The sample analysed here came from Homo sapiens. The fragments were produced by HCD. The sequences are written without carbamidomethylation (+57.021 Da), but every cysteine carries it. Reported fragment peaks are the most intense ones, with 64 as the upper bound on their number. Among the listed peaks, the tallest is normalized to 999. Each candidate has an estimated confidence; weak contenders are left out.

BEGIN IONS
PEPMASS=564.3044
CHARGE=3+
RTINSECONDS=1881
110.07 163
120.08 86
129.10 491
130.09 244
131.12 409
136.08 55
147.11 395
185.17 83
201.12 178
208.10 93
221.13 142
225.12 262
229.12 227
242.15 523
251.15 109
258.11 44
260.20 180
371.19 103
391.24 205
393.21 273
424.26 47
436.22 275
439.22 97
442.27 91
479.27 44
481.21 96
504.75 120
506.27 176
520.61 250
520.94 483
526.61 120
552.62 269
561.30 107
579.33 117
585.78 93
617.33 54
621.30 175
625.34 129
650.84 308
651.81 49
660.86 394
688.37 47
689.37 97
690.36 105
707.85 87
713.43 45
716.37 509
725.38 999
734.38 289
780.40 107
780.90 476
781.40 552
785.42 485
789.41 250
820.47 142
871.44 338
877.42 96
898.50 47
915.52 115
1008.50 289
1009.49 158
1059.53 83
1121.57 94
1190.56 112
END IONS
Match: [Carbamyl]-LREKIHHLDDMLK
Estimated probability: 90%
Other contenders: none close
Mods: carbamylation on the N-terminus; Calculated mass: 1689.8985 Da; Backbone bonds with an ion: 10 of 12; Observed mass: 1689.891 Da
Peak labels: 110.07 = H immonium, 129.10 = a1, 130.09 = y1-NH3, 147.11 = y1, 260.20 = y2, 391.24 = y3, 436.22 = y7++, 479.27 = b7++, 481.21 = internal-HLDD, 504.75 = y8++, 506.27 = y4, 561.30 = y9++, 621.30 = y5, 625.34 = y10++, 650.84 = b10++, 707.85 = b11-NH3++, 716.37 = b11++, 734.38 = y6, 820.47 = b6, 871.44 = y7, 1008.50 = y8, 1121.57 = y9